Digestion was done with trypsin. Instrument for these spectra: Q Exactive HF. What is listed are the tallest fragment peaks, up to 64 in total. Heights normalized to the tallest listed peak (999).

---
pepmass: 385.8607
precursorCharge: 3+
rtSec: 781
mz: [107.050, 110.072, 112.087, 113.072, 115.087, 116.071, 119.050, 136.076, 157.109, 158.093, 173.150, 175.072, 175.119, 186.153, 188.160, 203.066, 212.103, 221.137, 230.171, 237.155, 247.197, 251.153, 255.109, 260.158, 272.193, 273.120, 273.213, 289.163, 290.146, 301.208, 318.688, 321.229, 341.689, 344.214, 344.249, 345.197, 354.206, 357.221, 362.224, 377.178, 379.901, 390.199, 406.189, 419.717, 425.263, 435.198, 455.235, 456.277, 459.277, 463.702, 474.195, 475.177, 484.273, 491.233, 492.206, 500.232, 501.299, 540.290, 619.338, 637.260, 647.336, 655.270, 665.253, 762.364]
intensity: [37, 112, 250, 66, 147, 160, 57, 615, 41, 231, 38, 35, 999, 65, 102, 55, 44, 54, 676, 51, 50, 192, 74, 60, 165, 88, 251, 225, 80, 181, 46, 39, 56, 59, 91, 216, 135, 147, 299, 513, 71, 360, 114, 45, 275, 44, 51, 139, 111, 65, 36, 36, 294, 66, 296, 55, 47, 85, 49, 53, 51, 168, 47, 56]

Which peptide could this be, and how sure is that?
(tmt)-DRYDSDR - firm

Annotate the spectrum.
175.12 is y1, 290.15 is y2, 377.18 is y3, 492.21 is y4, 655.27 is y5, 406.19 is y6^2+, 345.20 is b1, 501.30 is b2, 251.15 is b2^2+, 390.20 is b4^2+, 491.23 is b6^2+, 157.11 is y1-H2O, 158.09 is y1-NH3, 273.12 is y2-NH3, 474.20 is y4-H2O, 475.18 is y4-NH3, 637.26 is y5-H2O, 484.27 is b2-NH3, 647.34 is b3-NH3, 762.36 is b4-NH3, 175.07 is int. DS-CO, 203.07 is int. DS, 435.20 is int. RYD, 112.09 is imm R-NH3, 136.08 is imm Y, 230.17 is cleaved tag